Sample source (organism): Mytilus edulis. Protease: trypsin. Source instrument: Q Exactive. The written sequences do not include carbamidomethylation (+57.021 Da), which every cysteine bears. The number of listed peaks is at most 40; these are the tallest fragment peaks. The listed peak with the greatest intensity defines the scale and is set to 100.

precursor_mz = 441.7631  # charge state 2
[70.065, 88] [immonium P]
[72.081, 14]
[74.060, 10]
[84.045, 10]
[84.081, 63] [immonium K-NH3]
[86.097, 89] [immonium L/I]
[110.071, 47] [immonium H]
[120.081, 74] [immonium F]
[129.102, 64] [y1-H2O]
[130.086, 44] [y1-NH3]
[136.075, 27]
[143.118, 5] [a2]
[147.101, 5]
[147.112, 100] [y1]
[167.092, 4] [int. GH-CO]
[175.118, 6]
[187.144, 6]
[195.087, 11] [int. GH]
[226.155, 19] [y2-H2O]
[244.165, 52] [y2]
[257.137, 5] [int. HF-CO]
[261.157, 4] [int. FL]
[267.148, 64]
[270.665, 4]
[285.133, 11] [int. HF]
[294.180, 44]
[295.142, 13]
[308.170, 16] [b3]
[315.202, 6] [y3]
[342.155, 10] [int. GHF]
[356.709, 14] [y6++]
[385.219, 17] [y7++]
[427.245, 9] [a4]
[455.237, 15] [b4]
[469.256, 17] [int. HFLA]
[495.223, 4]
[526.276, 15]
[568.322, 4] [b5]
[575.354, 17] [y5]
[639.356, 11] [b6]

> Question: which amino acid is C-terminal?
K, that is, lysine.

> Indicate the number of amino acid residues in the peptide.
8 residues in total.

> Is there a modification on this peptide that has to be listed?
Nope.

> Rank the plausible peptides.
{"LGHFLAPK": "secure"}